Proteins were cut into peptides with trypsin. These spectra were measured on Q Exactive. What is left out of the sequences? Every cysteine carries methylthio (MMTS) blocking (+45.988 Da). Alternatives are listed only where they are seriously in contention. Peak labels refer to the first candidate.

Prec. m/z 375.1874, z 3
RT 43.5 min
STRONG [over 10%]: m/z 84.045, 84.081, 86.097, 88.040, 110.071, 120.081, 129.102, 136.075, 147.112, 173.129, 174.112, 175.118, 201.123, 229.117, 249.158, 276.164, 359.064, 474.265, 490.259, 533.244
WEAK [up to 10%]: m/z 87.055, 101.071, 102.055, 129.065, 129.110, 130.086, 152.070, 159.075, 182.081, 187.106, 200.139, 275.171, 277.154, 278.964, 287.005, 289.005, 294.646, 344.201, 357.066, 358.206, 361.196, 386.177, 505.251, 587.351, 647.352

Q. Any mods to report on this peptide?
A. No modifications to list.

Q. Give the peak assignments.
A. 175.12 y(1) +R | 276.16 y(2) +T | 490.26 y(4) +DV | 505.25 y(8) 2+ | 386.18 b(3) +NRD | 533.24 b(4) +F | 358.21 y(3)-NH3 | 87.06 a(1) | 88.04 Imm-D | 120.08 Imm-F

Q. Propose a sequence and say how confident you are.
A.
* NRDFTDVTR (prob. 99%)

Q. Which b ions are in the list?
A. b3 and b4.

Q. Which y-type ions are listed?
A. y1, y2, y4 and y8.

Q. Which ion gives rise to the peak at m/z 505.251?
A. At m/z 505.251: y(8) 2+, corresponding to the last 8 residues (RDFTDVTR), charge 2+.

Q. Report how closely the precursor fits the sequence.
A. m/z (calc) = 375.1879; error = -1.3 ppm.